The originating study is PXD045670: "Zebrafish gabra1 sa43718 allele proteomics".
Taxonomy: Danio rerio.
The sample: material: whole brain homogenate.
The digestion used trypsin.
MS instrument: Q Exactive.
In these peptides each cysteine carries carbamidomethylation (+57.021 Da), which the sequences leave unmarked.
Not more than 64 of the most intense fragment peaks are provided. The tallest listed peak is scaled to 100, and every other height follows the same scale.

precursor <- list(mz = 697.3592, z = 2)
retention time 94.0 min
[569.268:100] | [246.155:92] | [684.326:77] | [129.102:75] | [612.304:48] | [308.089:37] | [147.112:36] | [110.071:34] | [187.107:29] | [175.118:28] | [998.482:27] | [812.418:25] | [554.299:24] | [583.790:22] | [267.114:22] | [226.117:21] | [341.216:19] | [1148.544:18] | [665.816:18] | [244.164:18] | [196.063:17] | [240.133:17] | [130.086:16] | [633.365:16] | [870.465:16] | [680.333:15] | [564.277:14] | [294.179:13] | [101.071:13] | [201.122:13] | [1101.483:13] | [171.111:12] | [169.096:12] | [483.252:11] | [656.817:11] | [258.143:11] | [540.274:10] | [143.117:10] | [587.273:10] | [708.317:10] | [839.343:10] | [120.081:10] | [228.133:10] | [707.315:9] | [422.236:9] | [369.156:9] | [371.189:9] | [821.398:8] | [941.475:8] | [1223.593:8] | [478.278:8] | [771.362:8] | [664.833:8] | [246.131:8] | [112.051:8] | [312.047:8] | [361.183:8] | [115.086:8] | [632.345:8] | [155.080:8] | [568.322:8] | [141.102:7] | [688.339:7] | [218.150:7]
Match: GLGPAGEKPPEDAR (confident, 99%)
Modified residues: none; Formula: C59H96N18O21; Calculated monoisotopic mass: 1392.6997 Da; Mass error: +2.9 ppm; Explained intensity: 50%; Cleavages seen: 10 of 13; From protein: Uncharacterized protein acin1a isoform X1 (acin1a, A0A8M2BIJ9)
Annotation: 175.118 = y1 | 246.155 = y2 | 361.183 = y3 | 587.273 = y5 | 684.326 = y6 | 812.418 = y7 | 941.475 = y8 | 998.482 = y9 | 583.790 = y11(2+) | 1223.593 = y12 | 612.304 = y12(2+) | 171.111 = b2 | 228.133 = b3 | 1148.544 = b12 | 569.268 = y5-H2O | 564.277 = b7-H2O | 143.117 = a2 | 688.339 = precursor-H2O(2+) | 141.102 = internal PA-CO | 155.080 = internal GP | 169.096 = internal PA | 226.117 = internal GPA | 240.133 = internal EK-H2O | 258.143 = internal EK | 483.252 = internal PAGEK